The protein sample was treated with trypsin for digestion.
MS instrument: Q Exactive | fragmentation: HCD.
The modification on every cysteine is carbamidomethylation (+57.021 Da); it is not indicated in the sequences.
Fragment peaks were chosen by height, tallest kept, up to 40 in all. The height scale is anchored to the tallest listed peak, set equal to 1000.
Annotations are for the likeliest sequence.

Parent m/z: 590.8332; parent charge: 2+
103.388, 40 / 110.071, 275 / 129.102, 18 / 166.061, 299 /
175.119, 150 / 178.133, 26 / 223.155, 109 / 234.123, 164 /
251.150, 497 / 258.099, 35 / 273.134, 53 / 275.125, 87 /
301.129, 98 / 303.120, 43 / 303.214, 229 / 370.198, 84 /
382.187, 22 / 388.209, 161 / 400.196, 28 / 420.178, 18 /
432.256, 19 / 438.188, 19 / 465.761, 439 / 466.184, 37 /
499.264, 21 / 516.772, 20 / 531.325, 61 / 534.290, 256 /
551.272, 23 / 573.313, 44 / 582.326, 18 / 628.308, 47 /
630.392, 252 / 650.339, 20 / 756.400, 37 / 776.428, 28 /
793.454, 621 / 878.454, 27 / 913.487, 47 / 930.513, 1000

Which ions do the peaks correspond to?
110.071	immonium H
175.119	y1
223.155	a2
251.150	b2
273.134	internal-HY-CO
275.125	internal-HH
301.129	internal-HY
303.214	y2
370.198	b3-H2O
388.209	b3
400.196	internal-HYV
432.256	y3
438.188	internal-HHY
465.761	y7++
499.264	internal-HYVV
531.325	y4
534.290	y8++
551.272	b4
630.392	y5
650.339	b5
776.428	y6-NH3
793.454	y6
878.454	b7
913.487	y7-NH3
930.513	y7

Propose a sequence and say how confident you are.
IHHYVVEKR
Confidence: 0.99

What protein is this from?
Titin (TTN, Q8WZ42), residues 29407 to 29415.

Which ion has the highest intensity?
The ion at m/z 930.513 is y7, corresponding to the last 7 residues (HYVVEKR), charge 1+.

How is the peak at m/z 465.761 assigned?
The ion y7++ gives the peak at m/z 465.761; it corresponds to the last 7 residues (HYVVEKR), charge 2+.

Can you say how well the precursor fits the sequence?
The m/z should be 590.8329 in theory, so the error is +0.5 ppm.